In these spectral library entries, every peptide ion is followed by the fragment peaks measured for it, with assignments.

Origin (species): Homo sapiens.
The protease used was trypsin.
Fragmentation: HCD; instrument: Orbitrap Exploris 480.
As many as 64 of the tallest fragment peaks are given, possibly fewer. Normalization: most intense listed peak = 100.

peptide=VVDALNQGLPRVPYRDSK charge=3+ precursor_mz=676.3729
<pre>
peak(120.081, 6)
peak(129.066, 4)
peak(129.102, 18) (y1-H2O)
peak(130.086, 4) (y1-NH3)
peak(136.076, 8) (Y immonium)
peak(147.113, 5) (y1)
peak(171.149, 51) (a2)
peak(175.119, 6)
peak(187.072, 6) (internal-DA)
peak(187.144, 5)
peak(199.144, 14) (b2)
peak(215.140, 4)
peak(225.098, 3)
peak(228.481, 4)
peak(234.145, 3) (y2)
peak(240.135, 3)
peak(286.139, 5) (internal-VDA)
peak(291.166, 4)
peak(314.171, 8) (b3)
peak(355.161, 3)
peak(375.234, 3)
peak(385.208, 3) (b4)
peak(435.196, 8) (internal-YRD)
peak(484.734, 4)
peak(488.319, 6)
peak(550.244, 5)
peak(559.308, 5) (y9++)
peak(587.387, 5)
peak(637.277, 13)
peak(638.289, 3)
peak(644.363, 6) (y11++)
peak(657.298, 4)
peak(681.329, 3)
peak(701.364, 3)
peak(708.389, 6) (y12++)
peak(750.363, 6)
peak(756.905, 3) (y13-NH3++)
peak(757.417, 3)
peak(757.900, 4)
peak(765.411, 28) (y13++)
peak(793.425, 6)
peak(798.420, 6)
peak(821.953, 18) (y14++)
peak(827.427, 7)
peak(835.454, 9)
peak(848.462, 3) (y15-H2O++)
peak(850.940, 19)
peak(851.926, 4)
peak(857.475, 24) (y15++)
peak(870.939, 4)
peak(871.430, 6)
peak(900.478, 3)
peak(900.969, 3)
peak(901.905, 4)
peak(905.984, 6) (y16-H2O++)
peak(906.479, 13) (y16-NH3++)
peak(913.527, 7)
peak(914.987, 100) (y16++)
peak(939.940, 3)
peak(956.015, 3) (y17-NH3++)
peak(964.520, 17) (y17++)
peak(970.458, 3)
peak(1012.596, 5)
peak(1100.589, 4) (y9-NH3)
</pre>
ID confidence: 0.99

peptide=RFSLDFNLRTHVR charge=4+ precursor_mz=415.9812
<pre>
peak(120.081, 100) (F immonium)
peak(129.102, 47)
peak(130.086, 7)
peak(136.076, 14)
peak(141.102, 4)
peak(144.080, 4) (b2-NH3++)
peak(147.113, 13)
peak(157.109, 7) (y1-H2O)
peak(158.093, 8) (y1-NH3)
peak(173.129, 8) (internal-SL-CO)
peak(175.119, 48) (y1)
peak(185.165, 4)
peak(187.145, 4)
peak(191.118, 14)
peak(197.128, 4)
peak(200.139, 5)
peak(201.123, 8) (internal-SL)
peak(204.133, 6)
peak(215.140, 5)
peak(219.113, 16)
peak(228.449, 13)
peak(228.481, 36)
peak(229.119, 5) (internal-LD)
peak(235.108, 8) (internal-FS)
peak(243.646, 6) (b4-H2O++)
peak(257.161, 5) (y2-NH3)
peak(260.197, 4)
peak(274.188, 7) (y2)
peak(276.184, 5) (a2)
peak(288.204, 6)
peak(304.177, 13) (b2)
peak(345.978, 6)
peak(363.214, 18) (a3)
peak(373.197, 8) (b3-H2O)
peak(382.728, 4) (y6-NH3++)
peak(391.202, 42) (b3)
peak(391.745, 6)
peak(422.732, 4)
peak(439.752, 7) (y7-NH3++)
peak(446.218, 5)
peak(448.264, 31) (y7++)
peak(453.749, 13)
peak(459.242, 5)
peak(476.301, 9) (a4)
peak(504.289, 13) (b4)
peak(512.291, 7) (y4)
peak(513.313, 33)
peak(514.308, 9)
peak(521.799, 44) (y8++)
peak(539.288, 4)
peak(570.308, 9) (y9-H2O++)
peak(570.799, 9) (y9-NH3++)
peak(575.310, 6) (b9++)
peak(579.312, 39) (y9++)
peak(582.338, 5)
peak(602.302, 6) (b5-NH3)
peak(612.391, 6)
peak(619.316, 26) (b5)
peak(636.355, 4)
peak(643.413, 6)
peak(928.898, 4)
peak(955.503, 5)
peak(1012.900, 4)
peak(1172.133, 9)
</pre>
ID confidence: 0.99

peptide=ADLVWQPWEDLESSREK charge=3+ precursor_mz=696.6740
<pre>
peak(120.081, 31)
peak(125.071, 6)
peak(127.086, 8)
peak(129.102, 17) (y1-H2O)
peak(130.065, 9)
peak(132.081, 6)
peak(136.076, 17)
peak(141.066, 9)
peak(147.113, 7) (y1)
peak(159.076, 9) (a2)
peak(159.092, 69) (W immonium)
peak(159.112, 5)
peak(170.060, 8)
peak(175.119, 8)
peak(185.165, 15) (internal-LV-CO)
peak(187.071, 16) (b2)
peak(187.088, 8)
peak(189.087, 8) (internal-ES-CO)
peak(201.124, 9) (internal-DL-CO)
peak(203.121, 5)
peak(204.113, 24)
peak(213.160, 5) (internal-LV)
peak(217.081, 12) (internal-ES)
peak(228.486, 5)
peak(229.117, 6) (internal-DL)
peak(254.150, 8)
peak(256.145, 12) (internal-PW-CO)
peak(258.161, 6) (internal-VW-CO)
peak(272.158, 9) (a3)
peak(284.139, 16) (internal-PW)
peak(286.155, 11) (internal-VW)
peak(287.151, 6) (internal-WQ-CO)
peak(298.118, 28)
peak(300.155, 66) (b3)
peak(315.145, 28) (internal-WQ)
peak(316.154, 6)
peak(353.219, 10)
peak(371.230, 8) (a4)
peak(399.226, 11) (b4)
peak(413.181, 7) (internal-PWE)
peak(454.302, 6)
peak(528.208, 9) (internal-PWED)
peak(585.308, 5) (b5)
peak(606.319, 17) (y5)
peak(639.800, 9) (y10++)
peak(676.892, 5)
peak(679.315, 10) (y11-H2O++)
peak(688.328, 91) (y11++)
peak(735.360, 19) (y6)
peak(743.353, 30) (y12-H2O++)
peak(743.848, 40) (y12-NH3++)
peak(756.462, 5)
peak(828.361, 5)
peak(845.392, 8) (y13++)
peak(846.415, 8)
peak(848.448, 22) (y7)
peak(963.473, 24) (y8)
peak(1031.514, 6)
peak(1092.515, 29) (y9)
peak(1095.518, 8)
peak(1247.564, 5)
peak(1278.597, 16) (y10)
peak(1358.629, 5) (y11-NH3)
peak(1375.650, 100) (y11)
</pre>
ID confidence: 0.99